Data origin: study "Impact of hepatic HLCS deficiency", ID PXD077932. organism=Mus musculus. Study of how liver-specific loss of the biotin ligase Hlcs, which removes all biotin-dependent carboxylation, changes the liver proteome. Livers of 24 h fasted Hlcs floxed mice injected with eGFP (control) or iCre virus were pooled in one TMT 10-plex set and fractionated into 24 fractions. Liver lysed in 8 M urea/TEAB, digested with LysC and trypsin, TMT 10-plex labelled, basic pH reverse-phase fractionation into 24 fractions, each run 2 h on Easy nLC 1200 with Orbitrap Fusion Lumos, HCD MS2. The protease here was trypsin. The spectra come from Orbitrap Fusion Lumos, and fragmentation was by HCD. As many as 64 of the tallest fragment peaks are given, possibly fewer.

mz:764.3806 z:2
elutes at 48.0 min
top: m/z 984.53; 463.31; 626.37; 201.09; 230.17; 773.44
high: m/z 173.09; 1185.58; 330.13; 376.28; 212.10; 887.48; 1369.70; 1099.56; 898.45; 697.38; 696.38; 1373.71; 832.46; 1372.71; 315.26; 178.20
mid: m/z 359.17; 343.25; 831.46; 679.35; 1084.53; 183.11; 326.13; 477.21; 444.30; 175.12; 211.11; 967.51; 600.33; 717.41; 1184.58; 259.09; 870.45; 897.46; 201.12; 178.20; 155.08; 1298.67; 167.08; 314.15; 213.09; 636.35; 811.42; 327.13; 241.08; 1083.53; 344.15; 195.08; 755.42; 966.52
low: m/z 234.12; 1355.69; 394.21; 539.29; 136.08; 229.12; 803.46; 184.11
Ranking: {"AEEVDPNFYSK[TMT6plex]": "confident"}
Modified residues: a TMT 6/10/11-plex tag on K11
Theoretical neutral mass: 1526.7456 Da
Share of listed intensity explained: 65%
Organism: Mus musculus
Measured neutral mass: 1526.747 Da
Order not fixed by the main ion series: A1-E2
Fragment matches:
376.28	y1+
463.31	y2+
626.37	y3+
773.44	y4+
887.48	y5+
984.53	y6+
1099.56	y7+
201.09	b2+
330.13	b3+
870.45	y5-NH3+
966.52	y6-H2O+
967.51	y6-NH3+
173.09	a2+
184.11	int(PN-CO)
201.12	int(EV-CO)
211.11	int(EV-H2O)
212.10	int(PN)
213.09	int(DP)
229.12	int(EV)
241.08	int(EE-H2O)
259.09	int(EE)
326.13	int(EVD-H2O)
327.13	int(DPN)
344.15	int(EVD)
359.17	int(PNF)
136.08	Y immonium
230.17	whole tag